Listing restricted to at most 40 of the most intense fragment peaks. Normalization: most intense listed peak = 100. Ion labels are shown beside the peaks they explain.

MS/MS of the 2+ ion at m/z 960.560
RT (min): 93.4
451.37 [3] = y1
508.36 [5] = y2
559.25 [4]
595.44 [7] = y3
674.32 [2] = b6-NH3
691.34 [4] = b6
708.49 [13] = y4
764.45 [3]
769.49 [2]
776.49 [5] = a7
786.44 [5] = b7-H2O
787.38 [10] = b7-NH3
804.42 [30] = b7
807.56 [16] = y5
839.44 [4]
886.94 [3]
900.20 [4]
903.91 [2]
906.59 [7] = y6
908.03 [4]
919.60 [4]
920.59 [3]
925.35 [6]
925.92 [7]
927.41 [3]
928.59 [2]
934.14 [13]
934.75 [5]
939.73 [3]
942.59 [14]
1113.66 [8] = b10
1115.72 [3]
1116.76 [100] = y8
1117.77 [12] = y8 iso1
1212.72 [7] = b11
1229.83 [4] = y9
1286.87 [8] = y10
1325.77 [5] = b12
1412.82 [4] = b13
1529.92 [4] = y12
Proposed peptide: NYIDQGIPLVVLSGK(tmtpro) - 99%
Modified residues: a TMTpro tag on K15; Elemental formula: C82[13C]7H147N19[15N]2O25; Theoretical neutral mass: 1919.1053 Da; Bond coverage: 10 of 14; Species: Streptomyces formicae; Stretches of unproven order: N1-I3, D4-Q5, P8-L9

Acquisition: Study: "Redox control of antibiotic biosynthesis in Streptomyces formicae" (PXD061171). The sample originates from Streptomyces formicae. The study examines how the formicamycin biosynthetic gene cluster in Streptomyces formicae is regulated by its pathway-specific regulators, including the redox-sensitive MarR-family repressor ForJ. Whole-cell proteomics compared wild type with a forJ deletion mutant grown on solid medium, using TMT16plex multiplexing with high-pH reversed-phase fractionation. The proteins underwent trypsin digestion. Acquired on Orbitrap Eclipse with CID. Fragment masses are of low resolution, good to about 0.5 m/z.